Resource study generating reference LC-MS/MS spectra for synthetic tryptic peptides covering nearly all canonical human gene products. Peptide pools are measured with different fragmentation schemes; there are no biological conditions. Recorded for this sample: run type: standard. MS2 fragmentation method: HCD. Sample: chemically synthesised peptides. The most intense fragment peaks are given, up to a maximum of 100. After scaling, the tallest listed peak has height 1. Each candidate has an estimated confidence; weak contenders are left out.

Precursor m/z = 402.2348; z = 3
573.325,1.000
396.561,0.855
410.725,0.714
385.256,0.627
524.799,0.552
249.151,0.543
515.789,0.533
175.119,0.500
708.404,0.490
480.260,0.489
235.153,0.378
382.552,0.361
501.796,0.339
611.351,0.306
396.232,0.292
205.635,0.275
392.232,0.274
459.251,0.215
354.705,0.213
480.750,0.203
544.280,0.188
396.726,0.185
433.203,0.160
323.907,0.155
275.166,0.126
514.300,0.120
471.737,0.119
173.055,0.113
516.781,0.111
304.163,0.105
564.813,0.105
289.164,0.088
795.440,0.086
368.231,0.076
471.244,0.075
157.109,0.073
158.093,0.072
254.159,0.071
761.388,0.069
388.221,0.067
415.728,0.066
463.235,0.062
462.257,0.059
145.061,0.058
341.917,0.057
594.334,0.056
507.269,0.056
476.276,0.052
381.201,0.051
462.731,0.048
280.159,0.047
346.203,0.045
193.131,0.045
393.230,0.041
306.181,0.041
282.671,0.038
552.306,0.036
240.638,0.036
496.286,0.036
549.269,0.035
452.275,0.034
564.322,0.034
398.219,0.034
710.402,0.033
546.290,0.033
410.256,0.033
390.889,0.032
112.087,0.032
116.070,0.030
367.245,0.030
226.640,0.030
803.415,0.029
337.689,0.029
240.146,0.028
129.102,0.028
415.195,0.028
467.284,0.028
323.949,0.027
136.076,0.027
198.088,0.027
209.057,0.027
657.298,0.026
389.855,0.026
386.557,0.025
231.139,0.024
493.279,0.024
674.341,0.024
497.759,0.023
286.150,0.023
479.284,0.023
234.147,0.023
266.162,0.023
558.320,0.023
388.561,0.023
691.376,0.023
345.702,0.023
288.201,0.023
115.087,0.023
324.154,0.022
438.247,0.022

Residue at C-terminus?
Arginine, R.

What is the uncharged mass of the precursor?
By the relation M = (m/z − 1.00728) × 3, M is 1203.683 Da.

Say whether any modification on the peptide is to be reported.
No, none to report.

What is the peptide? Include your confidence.
RPRSPPEPLR [very strong]

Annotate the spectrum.
112.087  imm. R-NH3
157.109  y1-H2O
158.093  y1-NH3
175.119  y1
193.131  y3²⁺
205.635  b3²⁺
240.146  b4-H2O²⁺
240.638  b4-NH3²⁺
249.151  b4²⁺
254.159  b2
288.201  y2
289.164  b5-NH3²⁺
306.181  y5²⁺
324.154  internal-PPE
337.689  b6-NH3²⁺
345.702  y6-H2O²⁺
346.203  b6²⁺
354.705  y6²⁺
367.245  y3-H2O
368.231  y3-NH3
385.256  y3
393.230  b3-NH3
396.232  precursor-H2O³⁺
396.561  precursor-NH3³⁺
398.219  y7²⁺
410.725  b7²⁺
438.247  internal-PRSP
459.251  b8²⁺
476.276  y8²⁺
479.284  b4-H2O
496.286  y4-H2O
514.300  y4
515.789  b9²⁺
524.799  y9²⁺
611.351  y5
691.376  y6-NH3
708.404  y6
795.440  y7
803.415  b7-NH3

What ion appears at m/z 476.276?
m/z 476.276, ion y8²⁺, the last 8 residues (RSPPEPLR), charge 2+.

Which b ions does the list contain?
b2, b3, b4, b6, b7, b8 and b9.